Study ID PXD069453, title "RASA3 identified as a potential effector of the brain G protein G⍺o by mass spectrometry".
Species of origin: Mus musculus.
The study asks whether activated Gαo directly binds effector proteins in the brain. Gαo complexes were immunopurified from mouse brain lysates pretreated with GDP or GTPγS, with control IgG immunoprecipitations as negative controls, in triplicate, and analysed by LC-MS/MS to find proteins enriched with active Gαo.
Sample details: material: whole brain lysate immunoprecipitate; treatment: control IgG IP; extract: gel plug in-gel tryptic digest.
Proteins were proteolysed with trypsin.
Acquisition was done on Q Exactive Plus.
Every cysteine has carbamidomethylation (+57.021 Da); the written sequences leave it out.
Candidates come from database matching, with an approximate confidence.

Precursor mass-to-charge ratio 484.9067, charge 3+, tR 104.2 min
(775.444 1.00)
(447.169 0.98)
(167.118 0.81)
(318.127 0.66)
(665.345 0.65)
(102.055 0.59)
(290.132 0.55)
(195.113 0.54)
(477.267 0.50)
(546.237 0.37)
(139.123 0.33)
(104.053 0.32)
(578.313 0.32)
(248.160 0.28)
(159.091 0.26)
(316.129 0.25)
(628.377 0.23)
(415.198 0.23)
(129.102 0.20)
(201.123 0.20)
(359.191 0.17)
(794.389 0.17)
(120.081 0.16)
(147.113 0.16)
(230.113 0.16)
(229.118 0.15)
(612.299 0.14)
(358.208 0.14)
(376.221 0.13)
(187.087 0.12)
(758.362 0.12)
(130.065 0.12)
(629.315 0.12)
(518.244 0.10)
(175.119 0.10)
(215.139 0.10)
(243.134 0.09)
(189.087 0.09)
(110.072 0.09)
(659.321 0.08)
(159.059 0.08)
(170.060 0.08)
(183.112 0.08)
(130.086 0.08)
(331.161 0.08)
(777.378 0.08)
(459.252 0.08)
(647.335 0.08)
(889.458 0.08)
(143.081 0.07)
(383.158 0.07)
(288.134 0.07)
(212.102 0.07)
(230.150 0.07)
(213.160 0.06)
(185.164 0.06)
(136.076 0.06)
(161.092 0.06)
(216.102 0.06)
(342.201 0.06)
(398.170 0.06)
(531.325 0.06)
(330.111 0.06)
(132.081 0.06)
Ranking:
#1 MWEVLESTTQTK | firm
PTMs: none
Mass error: +1.1 ppm
Matched intensity: 65%
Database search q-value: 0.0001
Precursor neutral mass: 1451.698 Da
Residues whose order the peaks leave open: M1-W2
Marked peaks:
  102.06 E immonium
  104.05 M immonium
  129.10 y1-18
  130.09 y1-17
  147.11 y1
  159.09 W immonium
  161.09 int(ST-28)
  185.16 int(VL-28)
  189.09 int(ST)
  201.12 int(EV-28)
  212.10 int(TQ-18)
  213.16 int(VL)
  215.14 int(LE-28)
  229.12 int(EV)
  230.11 int(TQ)
  230.15 y2-18
  243.13 int(LE)
  248.16 y2
  288.13 int(WE-28)
  290.13 a2
  316.13 int(WE)
  318.13 b2
  331.16 int(TTQ)
  342.20 int(EVL)
  358.21 y3-18
  359.19 y3-17
  376.22 y3
  415.20 int(WEV)
  447.17 b3
  459.25 y4-18
  477.27 y4
  518.24 a4
  546.24 b4
  578.31 y5
  647.34 y6-18
  659.32 b5
  665.35 y6
  794.39 y7
  889.46 y8-18